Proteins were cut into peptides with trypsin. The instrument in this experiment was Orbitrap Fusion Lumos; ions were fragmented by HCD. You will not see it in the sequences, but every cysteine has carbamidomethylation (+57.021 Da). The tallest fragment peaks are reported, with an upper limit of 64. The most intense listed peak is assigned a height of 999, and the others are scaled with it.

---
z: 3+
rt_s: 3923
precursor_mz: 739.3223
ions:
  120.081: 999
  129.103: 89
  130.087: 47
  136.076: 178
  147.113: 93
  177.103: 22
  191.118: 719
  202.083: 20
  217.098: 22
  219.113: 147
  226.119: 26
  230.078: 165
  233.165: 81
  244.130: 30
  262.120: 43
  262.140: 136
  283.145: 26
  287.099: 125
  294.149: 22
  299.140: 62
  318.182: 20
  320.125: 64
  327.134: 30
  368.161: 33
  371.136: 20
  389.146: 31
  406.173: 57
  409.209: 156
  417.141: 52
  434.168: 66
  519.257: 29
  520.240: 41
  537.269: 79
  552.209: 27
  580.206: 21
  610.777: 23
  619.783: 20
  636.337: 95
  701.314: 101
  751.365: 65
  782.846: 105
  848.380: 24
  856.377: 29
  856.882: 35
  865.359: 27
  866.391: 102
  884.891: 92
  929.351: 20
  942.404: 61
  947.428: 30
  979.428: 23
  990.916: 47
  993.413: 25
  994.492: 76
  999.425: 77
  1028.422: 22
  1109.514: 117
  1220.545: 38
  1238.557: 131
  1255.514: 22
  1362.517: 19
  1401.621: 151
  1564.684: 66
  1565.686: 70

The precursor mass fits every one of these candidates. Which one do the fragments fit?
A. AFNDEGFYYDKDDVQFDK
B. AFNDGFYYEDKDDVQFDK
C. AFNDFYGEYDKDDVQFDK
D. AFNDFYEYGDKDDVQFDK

Answer: B, AFNDGFYYEDKDDVQFDK. Per candidate, the matched b and y ions number 13 for A, 20 for B, 15 for C and 13 for D.

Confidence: 99%
Peaks accounted for: 147.113: y1, 262.140: y2, 409.209: y3, 537.269: y4, 636.337: y5, 751.365: y6, 866.391: y7, 994.492: y8, 1109.514: y9, 1238.557: y10, 619.783: y10++, 1401.621: y11, 701.314: y11++, 1564.684: y12, 782.846: y12++, 856.377: y13++, 884.891: y14++, 942.404: y15++, 999.425: y16++, 219.113: b2, 129.103: y1-H2O, 130.087: y1-NH3, 244.130: y2-H2O, 519.257: y4-H2O, 520.240: y4-NH3, 848.380: y7-H2O, 1220.545: y10-H2O, 610.777: y10-H2O++, 990.916: y16-NH3++, 191.118: a2, 202.083: internal-ND-CO, 230.078: internal-ND, 262.120: internal-FN, 287.099: internal-NDG, 299.140: internal-YY-CO, 320.125: internal-DGF, 327.134: internal-YY, 368.161: internal-GFY, 434.168: internal-FNDG, 120.081: imm. F, 136.076: imm. Y, 856.882: y13++ M+1, 1565.686: y12 M+1